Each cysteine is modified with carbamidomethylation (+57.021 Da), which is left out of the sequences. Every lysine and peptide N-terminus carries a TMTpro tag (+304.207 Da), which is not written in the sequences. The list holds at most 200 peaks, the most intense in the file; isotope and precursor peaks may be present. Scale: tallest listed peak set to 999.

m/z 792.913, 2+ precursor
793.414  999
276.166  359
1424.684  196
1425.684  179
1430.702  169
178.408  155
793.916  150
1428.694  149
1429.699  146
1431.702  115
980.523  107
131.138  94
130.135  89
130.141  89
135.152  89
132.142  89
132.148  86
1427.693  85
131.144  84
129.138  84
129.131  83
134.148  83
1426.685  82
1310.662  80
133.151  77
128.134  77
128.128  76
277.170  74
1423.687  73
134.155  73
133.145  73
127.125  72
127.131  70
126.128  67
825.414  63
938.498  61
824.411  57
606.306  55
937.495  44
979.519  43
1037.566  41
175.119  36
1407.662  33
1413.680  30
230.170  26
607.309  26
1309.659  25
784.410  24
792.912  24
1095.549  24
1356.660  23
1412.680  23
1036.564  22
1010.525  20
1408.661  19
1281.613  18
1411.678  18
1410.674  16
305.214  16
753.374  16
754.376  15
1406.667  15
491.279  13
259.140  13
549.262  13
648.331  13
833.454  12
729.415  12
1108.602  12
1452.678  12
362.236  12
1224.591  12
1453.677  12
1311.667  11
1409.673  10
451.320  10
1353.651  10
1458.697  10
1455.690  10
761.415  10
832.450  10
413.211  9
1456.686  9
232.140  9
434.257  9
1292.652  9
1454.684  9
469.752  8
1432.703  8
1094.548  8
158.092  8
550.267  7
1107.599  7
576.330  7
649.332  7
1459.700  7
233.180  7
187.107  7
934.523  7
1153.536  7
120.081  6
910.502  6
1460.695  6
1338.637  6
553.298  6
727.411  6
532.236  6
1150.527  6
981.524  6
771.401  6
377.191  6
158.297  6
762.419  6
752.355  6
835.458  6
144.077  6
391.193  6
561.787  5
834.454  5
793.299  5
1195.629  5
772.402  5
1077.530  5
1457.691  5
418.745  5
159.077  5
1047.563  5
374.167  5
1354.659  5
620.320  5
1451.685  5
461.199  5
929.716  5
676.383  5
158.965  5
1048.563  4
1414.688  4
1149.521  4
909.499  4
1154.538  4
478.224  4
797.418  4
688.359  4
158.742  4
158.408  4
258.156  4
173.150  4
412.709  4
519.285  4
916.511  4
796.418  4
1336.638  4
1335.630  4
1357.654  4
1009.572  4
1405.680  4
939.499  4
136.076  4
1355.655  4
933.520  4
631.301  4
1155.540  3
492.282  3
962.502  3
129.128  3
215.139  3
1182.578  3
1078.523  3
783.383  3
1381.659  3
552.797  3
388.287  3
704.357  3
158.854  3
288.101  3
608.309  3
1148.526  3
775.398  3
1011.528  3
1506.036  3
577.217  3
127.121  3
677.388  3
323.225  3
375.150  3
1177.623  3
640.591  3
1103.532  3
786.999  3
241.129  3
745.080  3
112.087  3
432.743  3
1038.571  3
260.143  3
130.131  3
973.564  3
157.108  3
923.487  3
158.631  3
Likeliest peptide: GEDFAIVASDTR
Chance of being right: 99%
Mods: only the fixed ones
Cleavages seen: 11 of 11
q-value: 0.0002
Organism: Homo sapiens
Measured neutral mass: 1583.811 Da
Peptide ends: one end was not made by the enzyme
Residues whose order the peaks leave open: none
Ion assignments: immonium R-NH3 = 112.087, immonium F = 120.081, reporter = 126.128, reporter = 127.121, reporter = 127.125, reporter = 127.131, reporter = 128.128, reporter = 128.134, reporter = 129.128, reporter = 129.131, reporter = 129.138, reporter = 130.131, reporter = 130.135, reporter = 130.141, reporter = 131.138, reporter = 131.144, reporter = 132.142, reporter = 132.148, reporter = 133.145, reporter = 133.151, reporter = 134.148, reporter = 134.155, reporter = 135.152, y1-H2O = 157.108, y1-NH3 = 158.092, y1 = 175.119, y2-H2O = 258.156, y2-NH3 = 259.140, y2-NH3 iso1 = 260.143, y2 = 276.166, y2 iso1 = 277.170, cleaved tag = 305.214, b1 = 362.236, y3-NH3 = 374.167, internal-ASDT = 375.150, y3 = 391.193, y4-NH3 = 461.199, y4 = 478.224, b2 = 491.279, b2 iso1 = 492.282, y5-NH3 = 532.236, y5 = 549.262, y5 iso1 = 550.267, b3 = 606.306, b3 iso1 = 607.309, b3 iso2 = 608.309, y6-NH3 = 631.301, y6 = 648.331, y6 iso1 = 649.332, b4 = 753.374, b4 iso1 = 754.376, y7 = 761.415, y7 iso1 = 762.419, precursor++ = 792.912, a5 = 796.418, b5 = 824.411, y8 = 832.450, a6 = 909.499, b6 = 937.495, y9-NH3 = 962.502, y9 = 979.519, b7 = 1036.564, y10-NH3 = 1077.530, y10 = 1094.548, b8 = 1107.599, b10 = 1309.659

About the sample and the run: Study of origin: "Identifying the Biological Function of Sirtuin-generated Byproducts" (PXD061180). The sample is from Homo sapiens. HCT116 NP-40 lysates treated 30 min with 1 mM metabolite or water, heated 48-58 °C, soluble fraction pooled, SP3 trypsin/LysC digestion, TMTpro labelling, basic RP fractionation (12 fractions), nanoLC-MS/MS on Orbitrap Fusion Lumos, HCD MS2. The sample: strain: HCT116; material: cell lysate; extract: soluble fraction after 48-58 °C heat gradient; multiplexed treatments: water control, O-acetyl-ADP-ribose, ADP-ribose, nicotinamide, NAD, AMP (1 mM each). The peptides come from proteins digested with trypsin. Fragmentation was carried out by HCD, with Orbitrap Fusion Lumos as the instrument.